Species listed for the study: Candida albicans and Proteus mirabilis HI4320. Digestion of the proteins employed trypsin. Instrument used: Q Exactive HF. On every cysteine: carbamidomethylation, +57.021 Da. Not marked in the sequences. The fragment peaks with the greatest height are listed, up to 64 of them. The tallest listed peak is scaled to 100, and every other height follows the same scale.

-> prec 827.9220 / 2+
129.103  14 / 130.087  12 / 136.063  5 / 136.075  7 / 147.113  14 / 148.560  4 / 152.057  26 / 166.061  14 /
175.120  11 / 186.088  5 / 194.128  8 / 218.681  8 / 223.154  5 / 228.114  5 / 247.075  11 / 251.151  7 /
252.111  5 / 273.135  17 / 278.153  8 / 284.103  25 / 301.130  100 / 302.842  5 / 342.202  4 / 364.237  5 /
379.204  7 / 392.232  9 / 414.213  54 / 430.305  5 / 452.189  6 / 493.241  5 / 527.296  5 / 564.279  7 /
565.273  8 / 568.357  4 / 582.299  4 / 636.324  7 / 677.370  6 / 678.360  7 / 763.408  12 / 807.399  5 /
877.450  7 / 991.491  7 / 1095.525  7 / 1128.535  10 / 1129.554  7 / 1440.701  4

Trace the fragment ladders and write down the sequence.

A precursor at m/z 827.9220 with charge 2+ means a neutral mass of 1653.829 Da.

The y series is read from the C-terminus and starts from water plus a proton (19.018):
y1 147.113: +128.095 = K
y2 278.153: +131.040 = M
y3 379.204: +101.051 = T
y4 493.241: +114.037 = N
y5 564.279: +71.038 = A
y6 677.370: +113.091 = L/I
y8 877.450: +200.080 = perhaps A + E (order unknown)
y9 991.491: +114.041 = N
y10 1128.535: +137.044 = H
Delta mass, final y ion to intact peptide (MH+): 526.30 = residues left unassigned

b ions: N-terminus first, starting mass one proton (1.007):
b2 301.130: +300.123 = perhaps H + Y, or N + W (order unknown)
b3 414.213: +113.083 = L/I
b4 527.296: +113.083 = L/I

From these steps alone: [gap 300.123]LLHN[gap 200.080]LANTMK. Leu and Ile weigh the same, so both are written L.

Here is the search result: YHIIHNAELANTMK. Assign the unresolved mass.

YH weighs 300.122, for the gap of 300.123.
AE weighs 200.080, for the gap of 200.080.
The peptide's calculated mass is 1653.830 Da.

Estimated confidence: 99%
Explained peaks: 129.103: y1-H2O, 130.087: y1-NH3, 136.075: imm(Y), 147.113: y1, 186.088: internal NA, 223.154: internal HI-CO, 251.151: internal HI, 252.111: internal HN, 273.135: a2, 278.153: y2, 301.130: b2, 364.237: internal HII, 379.204: y3, 414.213: b3, 452.189: internal HNAE, 493.241: y4, 527.296: b4, 564.279: y5, 677.370: y6, 877.450: y8, 991.491: y9, 1128.535: y10